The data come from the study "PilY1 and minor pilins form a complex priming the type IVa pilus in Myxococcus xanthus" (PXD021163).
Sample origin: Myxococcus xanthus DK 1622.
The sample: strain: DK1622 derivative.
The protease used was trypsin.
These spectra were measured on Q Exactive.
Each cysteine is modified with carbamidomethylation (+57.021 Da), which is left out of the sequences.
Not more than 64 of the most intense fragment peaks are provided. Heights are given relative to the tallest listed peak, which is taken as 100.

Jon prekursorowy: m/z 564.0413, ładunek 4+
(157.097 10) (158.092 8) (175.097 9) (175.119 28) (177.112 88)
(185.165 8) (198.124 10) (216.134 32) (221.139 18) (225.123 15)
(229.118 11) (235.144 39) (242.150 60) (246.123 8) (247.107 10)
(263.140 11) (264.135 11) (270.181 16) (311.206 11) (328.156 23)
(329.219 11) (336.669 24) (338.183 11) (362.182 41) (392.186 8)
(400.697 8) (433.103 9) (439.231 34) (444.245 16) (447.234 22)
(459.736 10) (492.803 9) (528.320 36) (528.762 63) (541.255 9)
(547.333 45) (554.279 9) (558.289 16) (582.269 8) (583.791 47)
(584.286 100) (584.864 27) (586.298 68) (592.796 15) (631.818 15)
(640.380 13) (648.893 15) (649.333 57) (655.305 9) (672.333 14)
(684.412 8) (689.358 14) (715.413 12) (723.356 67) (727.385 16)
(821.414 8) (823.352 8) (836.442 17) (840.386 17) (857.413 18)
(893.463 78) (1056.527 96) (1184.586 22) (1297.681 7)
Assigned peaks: 175.119 (y1), 338.183 (y2), 439.231 (y3), 586.298 (y4), 723.356 (y5), 362.182 (y5^2), 836.442 (y6), 893.463 (y7), 447.234 (y7^2), 1056.527 (y8), 528.762 (y8^2), 1184.586 (y9), 592.796 (y9^2), 1297.681 (y10), 649.333 (y10^2), 727.385 (y12^2), 216.134 (b2), 329.219 (b3), 444.245 (b4), 558.289 (b5), 672.333 (b6), 336.669 (b6^2), 400.697 (b7^2), 857.413 (b8), 158.092 (y1-NH3), 583.791 (y9-H2O^2), 584.286 (y9-NH3^2), 198.124 (b2-H2O), 311.206 (b3-H2O), 655.305 (b6-NH3), 328.156 (b6-NH3^2), 392.186 (b7-NH3^2), 840.386 (b8-NH3), 157.097 (int. GV), 229.118 (int. LD), 242.150 (int. LQ), 270.181 (int. GVL)
What it could be: {"SKLDNNQGVLQYGLHFTYR": 0.99}
Modifications: none; Monoisotopic mass: 2252.1338 Da; Explained intensity: 70%; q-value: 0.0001; Taxon: Myxococcus xanthus; Order not fixed by the main ion series: S1-K2